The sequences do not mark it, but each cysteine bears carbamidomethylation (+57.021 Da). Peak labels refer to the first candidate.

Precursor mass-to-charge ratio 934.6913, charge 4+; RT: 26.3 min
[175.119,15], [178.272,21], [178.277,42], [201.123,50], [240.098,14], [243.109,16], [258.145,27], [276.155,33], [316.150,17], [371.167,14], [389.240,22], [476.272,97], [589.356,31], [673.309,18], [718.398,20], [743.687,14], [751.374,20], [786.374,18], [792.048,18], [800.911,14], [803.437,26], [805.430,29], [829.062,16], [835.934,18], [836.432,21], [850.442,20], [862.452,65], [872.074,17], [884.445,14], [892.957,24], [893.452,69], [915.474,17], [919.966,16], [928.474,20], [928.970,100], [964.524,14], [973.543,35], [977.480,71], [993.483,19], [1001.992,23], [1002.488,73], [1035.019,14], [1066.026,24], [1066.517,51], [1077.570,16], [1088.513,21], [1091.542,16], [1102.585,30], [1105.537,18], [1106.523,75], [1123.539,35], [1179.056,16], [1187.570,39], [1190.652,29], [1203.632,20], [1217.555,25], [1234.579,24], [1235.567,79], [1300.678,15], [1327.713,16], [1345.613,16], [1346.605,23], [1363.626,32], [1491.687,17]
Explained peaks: 201.123: a2, 243.109: internal-QN, 258.145: y2-H2O, 276.155: y2, 316.150: b3, 371.167: internal-QNQ, 389.240: y3, 476.272: y4, 589.356: y5, 673.309: y12-H2O^2, 718.398: y6, 751.374: b7, 805.430: y7, 835.934: b16^2, 836.432: b16^2 isotope, 850.442: b8, 862.452: y8, 884.445: b17-NH3^2, 892.957: b17^2, 919.966: b18-NH3^2, 928.474: b18^2, 977.480: y9, 993.483: b19-NH3^2, 1001.992: b19^2, 1066.026: b20^2, 1077.570: b10, 1088.513: y10-H2O, 1106.523: y10, 1190.652: b11, 1217.555: y11-H2O, 1235.567: y11, 1327.713: b12, 1345.613: y12-H2O, 1346.605: y12-NH3, 1363.626: y12, 1491.687: y13
Possible identities:
#1 DISIANHVINIHTGNANAM[+15.9949]QNQQEEN[+0.9840]GSEISIEK (prob. 98%)
Mods: oxidation on M19 and deamidation on N26
Elemental formula: C153H247N47O60S
Theoretical neutral mass: 3734.7442 Da
Precursor mass error: -2.2 ppm
Share of listed intensity explained: 57%
Bond coverage: 23 of 33
Observed mass: 3734.736 Da
Order taken from the database: D1-S3, I4-H7, I9-N10, T13-A16, E33-K34

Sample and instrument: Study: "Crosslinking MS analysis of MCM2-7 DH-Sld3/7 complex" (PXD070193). The sample is from Saccharomyces cerevisiae. Conditions of this sample: run type: fraction series; material: purified MCM2-7 double hexamer-Sld3/Sld7 protein complex; treatment: BS3 crosslinking; dose: 5 mM BS3; extract: tryptic peptides, size exclusion enriched crosslinked peptides; fraction: SEC fraction 6. Protease: trypsin. The mass spectrometer used for acquisition was Orbitrap Fusion Lumos.